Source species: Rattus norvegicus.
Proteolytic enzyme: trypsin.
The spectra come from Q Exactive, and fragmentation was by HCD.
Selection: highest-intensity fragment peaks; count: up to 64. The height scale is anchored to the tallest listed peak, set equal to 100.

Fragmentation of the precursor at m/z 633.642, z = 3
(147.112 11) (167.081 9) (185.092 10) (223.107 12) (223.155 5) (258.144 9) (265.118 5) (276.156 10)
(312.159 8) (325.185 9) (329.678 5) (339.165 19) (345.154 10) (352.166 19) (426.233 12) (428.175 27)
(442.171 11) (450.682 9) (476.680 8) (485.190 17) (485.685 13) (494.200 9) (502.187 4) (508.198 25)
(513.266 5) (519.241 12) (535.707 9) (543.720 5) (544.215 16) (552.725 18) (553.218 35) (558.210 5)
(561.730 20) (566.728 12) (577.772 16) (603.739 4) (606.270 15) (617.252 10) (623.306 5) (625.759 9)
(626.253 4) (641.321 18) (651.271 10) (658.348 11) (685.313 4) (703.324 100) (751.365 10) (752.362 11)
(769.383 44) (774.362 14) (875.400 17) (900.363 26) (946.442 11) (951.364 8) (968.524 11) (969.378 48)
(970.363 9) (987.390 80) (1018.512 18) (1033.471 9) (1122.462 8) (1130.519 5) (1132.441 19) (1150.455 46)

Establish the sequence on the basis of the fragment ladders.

The neutral mass is 1897.904 Da for the 3+ precursor at m/z 633.642.

The y ladder begins at 19.018 (water plus a proton) and is read from the C-terminus:
y1 147.112: +128.094 = K
y2 276.156: +129.044 = E
y? 519.241: +243.085 = a gap that may be D + Q, or E + N, or G + W (this step gives no order)
y? 606.270: +87.029 = S
y? 703.324: +97.054 = P
y? 774.362: +71.038 = A
y? 875.400: +101.038 = T
y? 946.442: +71.042 = A
y? 1033.471: +87.029 = S
y? 1130.519: +97.048 = P
Subtracting the last y ion from MH+: 768.39 = a gap, not read here

In the b series, reading runs from the N-terminus and begins at a proton (1.007):
b? 426.233: +425.226 = a gap, not read here
b? 513.266: +87.033 = S
b? 641.321: +128.055 = Q
b? 769.383: +128.062 = Q

Result: [425.226 Da]SQQPSATAPS[243.085 Da]EK, incomplete where a mass is shown.

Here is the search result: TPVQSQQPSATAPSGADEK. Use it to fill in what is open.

- TPVQ: calculated 425.227, observed 425.226
- GAD: calculated 243.086, observed 243.085
Total: 1897.902 Da calculated, 1897.904 Da from the precursor.

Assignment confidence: confident
Explained peaks:
mz,ion
147.11,y1
276.16,y2
519.24,y5
606.27,y6
703.32,y7
352.17,y7++
774.36,y8
875.40,y9
946.44,y10
1033.47,y11
1130.52,y12
426.23,b4
513.27,b5
641.32,b6
769.38,b7
258.14,y2-H2O
685.31,y7-H2O
623.31,b6-H2O
751.37,b7-H2O
752.36,b7-NH3
325.19,PVQ internal
428.18,PSGAD internal